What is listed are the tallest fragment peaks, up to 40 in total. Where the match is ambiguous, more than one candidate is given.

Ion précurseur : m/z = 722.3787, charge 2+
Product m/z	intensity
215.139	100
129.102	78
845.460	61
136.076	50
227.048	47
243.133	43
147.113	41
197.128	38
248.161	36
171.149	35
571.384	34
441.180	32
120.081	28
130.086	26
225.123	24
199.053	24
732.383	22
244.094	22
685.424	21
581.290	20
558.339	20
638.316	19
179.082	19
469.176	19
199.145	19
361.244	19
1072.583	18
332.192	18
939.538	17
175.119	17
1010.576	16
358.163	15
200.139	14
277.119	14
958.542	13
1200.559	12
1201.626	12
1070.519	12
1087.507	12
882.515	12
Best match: ELENLC[+57.0215]NPIITK
Reliability: 99%
Next best: none
Modifications: carbamidomethylation on C6; Formula: C62H106N16O21S; Monoisotopic mass: 1442.7439 Da; Precursor error: -0.7 ppm; Bonds covered: 9 of 11; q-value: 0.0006; Residues whose order the peaks leave open: E1-L2, P8-I9
Annotation:
- 129.102: y1-H2O
- 130.086: y1-NH3
- 147.113: y1
- 215.139: a2
- 225.123: b2-H2O
- 243.133: b2
- 244.094: int. EN
- 248.161: y2
- 361.244: y3
- 571.384: y5
- 581.290: b5-H2O
- 685.424: y6
- 845.460: y7
- 958.542: y8
- 1072.583: y9
- 1201.626: y10

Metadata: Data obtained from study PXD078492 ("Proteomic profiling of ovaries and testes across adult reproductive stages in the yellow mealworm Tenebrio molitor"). organism=Tenebrio molitor. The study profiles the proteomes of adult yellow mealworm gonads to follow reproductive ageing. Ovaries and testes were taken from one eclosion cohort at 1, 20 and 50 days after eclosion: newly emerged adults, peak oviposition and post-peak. The sample: material: ovary; time: 1 days post-eclosion. Digestion of the proteins employed trypsin. Recorded with HCD fragmentation (instrument: Q Exactive HF).